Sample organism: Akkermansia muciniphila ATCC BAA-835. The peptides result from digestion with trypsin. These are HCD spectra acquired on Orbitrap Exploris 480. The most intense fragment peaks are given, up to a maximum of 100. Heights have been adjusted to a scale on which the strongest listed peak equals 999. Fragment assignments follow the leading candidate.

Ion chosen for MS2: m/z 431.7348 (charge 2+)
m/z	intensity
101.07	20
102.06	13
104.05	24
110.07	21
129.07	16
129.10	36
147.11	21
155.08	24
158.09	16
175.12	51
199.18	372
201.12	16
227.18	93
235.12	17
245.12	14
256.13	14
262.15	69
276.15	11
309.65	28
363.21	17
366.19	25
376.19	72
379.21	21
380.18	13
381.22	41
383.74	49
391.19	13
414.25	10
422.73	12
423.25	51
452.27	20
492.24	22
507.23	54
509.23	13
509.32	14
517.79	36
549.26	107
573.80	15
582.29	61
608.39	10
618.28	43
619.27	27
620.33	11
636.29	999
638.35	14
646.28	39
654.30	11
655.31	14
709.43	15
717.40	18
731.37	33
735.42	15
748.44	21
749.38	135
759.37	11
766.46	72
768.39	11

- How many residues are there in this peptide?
  The peptide has 8 residues.

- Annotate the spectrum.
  [(175.12, "y1 +R"), (262.15, "y2 +S"), (391.19, "y3 +E"), (492.24, "y4 +T"), (549.26, "y5 +G"), (636.29, "y6 +S"), (749.38, "y7 +L"), (227.18, "b2 +LL"), (158.09, "y1-NH3"), (245.12, "y2-NH3"), (618.28, "y6-H2O"), (309.65, "y6-H2O²⁺"), (731.37, "y7-H2O"), (366.19, "y7-H2O²⁺"), (199.18, "a2"), (422.73, "parent-H2O²⁺"), (201.12, "internal LS"), (102.06, "imm E")]

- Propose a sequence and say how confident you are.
  LLSGTESR (confidence 99%)

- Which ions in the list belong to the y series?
  y1, y2, y3, y4, y5, y6 and y7.

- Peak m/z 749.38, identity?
  m/z 749.38: y7, the last 7 residues (LSGTESR), charge 1+.